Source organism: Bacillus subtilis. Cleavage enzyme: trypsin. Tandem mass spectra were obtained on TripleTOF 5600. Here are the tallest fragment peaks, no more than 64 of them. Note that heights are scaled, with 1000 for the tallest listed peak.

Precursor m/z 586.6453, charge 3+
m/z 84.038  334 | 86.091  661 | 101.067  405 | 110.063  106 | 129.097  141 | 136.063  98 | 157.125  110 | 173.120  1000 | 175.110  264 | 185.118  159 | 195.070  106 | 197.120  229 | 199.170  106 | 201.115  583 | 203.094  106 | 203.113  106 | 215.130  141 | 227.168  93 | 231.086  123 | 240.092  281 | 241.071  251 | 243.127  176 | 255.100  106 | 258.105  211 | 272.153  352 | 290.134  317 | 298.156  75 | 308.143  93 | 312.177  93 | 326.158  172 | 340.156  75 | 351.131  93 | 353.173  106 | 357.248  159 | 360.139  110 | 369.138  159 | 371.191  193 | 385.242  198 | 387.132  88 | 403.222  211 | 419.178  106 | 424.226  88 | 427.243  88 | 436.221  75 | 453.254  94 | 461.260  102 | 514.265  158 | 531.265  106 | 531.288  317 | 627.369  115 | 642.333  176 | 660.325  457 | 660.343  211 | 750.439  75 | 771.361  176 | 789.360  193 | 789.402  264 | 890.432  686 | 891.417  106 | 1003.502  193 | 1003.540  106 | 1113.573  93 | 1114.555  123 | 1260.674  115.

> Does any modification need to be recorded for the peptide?
No, none to report.

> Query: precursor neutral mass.
Mass (neutral) 1756.914 Da, computed as (m/z − 1.00728) × 3.

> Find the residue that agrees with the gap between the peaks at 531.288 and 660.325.
The two peaks differ by 129.037; this matches glutamate (E), residue mass 129.043.

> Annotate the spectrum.
531.288 (y(4)), 660.325 (y(5) +E), 789.360 (y(6) +E), 890.432 (y(7) +T), 1003.502 (y(8) +L), 385.242 (b(4)), 627.369 (b(6) +LE), 514.265 (y(4)-NH3), 642.333 (y(5)-H2O), 771.361 (y(6)-H2O), 1113.573 (y(9)-H2O), 1114.555 (y(9)-NH3), 357.248 (a(4)), 360.139 (int. TEE), 371.191 (int. LEQ)

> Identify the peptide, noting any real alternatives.
TVAILEQLTEEQLDR
Probability: 99%

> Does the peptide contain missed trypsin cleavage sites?
Missed cleavages: none.